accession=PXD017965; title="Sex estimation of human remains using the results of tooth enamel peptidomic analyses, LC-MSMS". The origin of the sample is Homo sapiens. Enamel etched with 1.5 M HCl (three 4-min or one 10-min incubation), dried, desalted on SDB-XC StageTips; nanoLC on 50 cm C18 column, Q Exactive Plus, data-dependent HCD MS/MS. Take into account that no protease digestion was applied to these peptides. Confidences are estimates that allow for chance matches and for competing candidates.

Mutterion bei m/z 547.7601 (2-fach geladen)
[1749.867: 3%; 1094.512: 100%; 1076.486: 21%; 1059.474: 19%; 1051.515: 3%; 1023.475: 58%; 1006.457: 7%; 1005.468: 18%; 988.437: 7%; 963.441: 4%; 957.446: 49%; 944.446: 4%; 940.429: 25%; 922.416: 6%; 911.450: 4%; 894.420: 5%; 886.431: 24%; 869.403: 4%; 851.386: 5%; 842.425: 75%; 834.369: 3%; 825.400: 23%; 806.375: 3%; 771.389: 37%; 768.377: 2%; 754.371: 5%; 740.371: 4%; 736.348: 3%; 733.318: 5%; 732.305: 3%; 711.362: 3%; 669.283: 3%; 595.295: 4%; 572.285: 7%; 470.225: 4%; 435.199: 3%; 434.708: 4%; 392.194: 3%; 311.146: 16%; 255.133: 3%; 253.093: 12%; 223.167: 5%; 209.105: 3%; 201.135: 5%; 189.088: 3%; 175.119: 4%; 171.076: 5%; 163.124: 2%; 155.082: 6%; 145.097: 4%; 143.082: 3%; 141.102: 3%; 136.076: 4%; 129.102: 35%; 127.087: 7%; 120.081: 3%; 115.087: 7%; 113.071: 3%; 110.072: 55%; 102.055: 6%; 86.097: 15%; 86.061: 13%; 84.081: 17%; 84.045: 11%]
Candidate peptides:
  HDGGRYYRA - 0.99
Modified residues: none
Error: +0.3 ppm
Intensity explained: 49%
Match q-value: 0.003
Neutral mass: 1093.506 Da
Order taken from the database: G3-R5, Y6-R8
Assigned peaks:
[1749.867: 3% ?; 1094.512: 100% precursor; 1076.486: 21% ?; 1059.474: 19% ?; 1051.515: 3% ?; 1023.475: 58% ?; 1006.457: 7% ?; 1005.468: 18% b8; 988.437: 7% b8-NH3; 963.441: 4% ?; 957.446: 49% y8; 944.446: 4% ?; 940.429: 25% y8-NH3; 922.416: 6% ?; 911.450: 4% ?; 894.420: 5% ?; 886.431: 24% ?; 869.403: 4% ?; 851.386: 5% ?; 842.425: 75% y7; 834.369: 3% ?; 825.400: 23% y7-NH3; 806.375: 3% ?; 771.389: 37% ?; 768.377: 2% y6-NH3; 754.371: 5% ?; 740.371: 4% ?; 736.348: 3% ?; 733.318: 5% ?; 732.305: 3% ?; 711.362: 3% y5-NH3; 669.283: 3% b6-NH3; 595.295: 4% ?; 572.285: 7% y4; 470.225: 4% y8-H2O++; 435.199: 3% ?; 434.708: 4% ?; 392.194: 3% y3-NH3; 311.146: 16% ?; 255.133: 3% ?; 253.093: 12% b2; 223.167: 5% ?; 209.105: 3% ?; 201.135: 5% ?; 189.088: 3% ?; 175.119: 4% ?; 171.076: 5% ?; 163.124: 2% ?; 155.082: 6% ?; 145.097: 4% ?; 143.082: 3% ?; 141.102: 3% ?; 136.076: 4% imm Y; 129.102: 35% ?; 127.087: 7% ?; 120.081: 3% ?; 115.087: 7% ?; 113.071: 3% ?; 110.072: 55% imm H; 102.055: 6% ?; 86.097: 15% ?; 86.061: 13% ?; 84.081: 17% ?; 84.045: 11% ?]